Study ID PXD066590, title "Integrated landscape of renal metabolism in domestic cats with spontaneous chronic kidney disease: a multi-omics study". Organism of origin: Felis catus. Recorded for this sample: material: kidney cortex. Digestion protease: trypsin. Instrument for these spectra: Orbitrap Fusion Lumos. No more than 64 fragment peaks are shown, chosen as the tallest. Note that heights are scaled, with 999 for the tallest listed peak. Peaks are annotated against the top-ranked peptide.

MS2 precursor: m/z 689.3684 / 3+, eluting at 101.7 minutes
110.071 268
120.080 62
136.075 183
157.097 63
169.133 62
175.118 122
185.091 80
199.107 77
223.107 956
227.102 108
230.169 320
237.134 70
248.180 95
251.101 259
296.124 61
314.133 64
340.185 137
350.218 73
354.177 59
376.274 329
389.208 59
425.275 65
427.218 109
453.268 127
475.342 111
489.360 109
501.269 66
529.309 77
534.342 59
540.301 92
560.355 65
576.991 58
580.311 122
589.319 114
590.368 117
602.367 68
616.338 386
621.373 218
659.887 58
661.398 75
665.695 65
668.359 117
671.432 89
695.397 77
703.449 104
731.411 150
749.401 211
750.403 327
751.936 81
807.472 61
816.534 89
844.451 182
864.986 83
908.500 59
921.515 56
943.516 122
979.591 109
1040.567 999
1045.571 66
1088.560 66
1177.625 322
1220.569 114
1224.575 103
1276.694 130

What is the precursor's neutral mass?
Taking the proton mass 1.00728 off the m/z and then multiplying by 3 gives 2065.083 Da.

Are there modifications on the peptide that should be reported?
Negative.

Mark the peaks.
y1: 175.118
y5: 529.309
y6: 616.338
y8: 844.451
y9: 943.516
y10: 1040.567
y11: 1177.625
y11 2+: 589.319
y12: 1276.694
y13 2+: 695.397
y14 2+: 751.936
y16 2+: 864.986
y16 3+: 576.991
y17 2+: 908.500
b2: 251.101
b12 2+: 668.359
y11-H2O 2+: 580.311
a2: 223.107
SP-CO internal: 157.097
SP internal: 185.091
PE-CO internal: 199.107
PE internal: 227.102
VH internal: 237.134
SPE-H2O internal: 296.124
SPE internal: 314.133
PEL internal: 340.185
IVH internal: 350.218
SPEL internal: 427.218
PELI internal: 453.268
H immonium: 110.071
Y immonium: 136.075

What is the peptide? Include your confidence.
  SYSPELIVHPVLDSPSAVR - near certain, 99%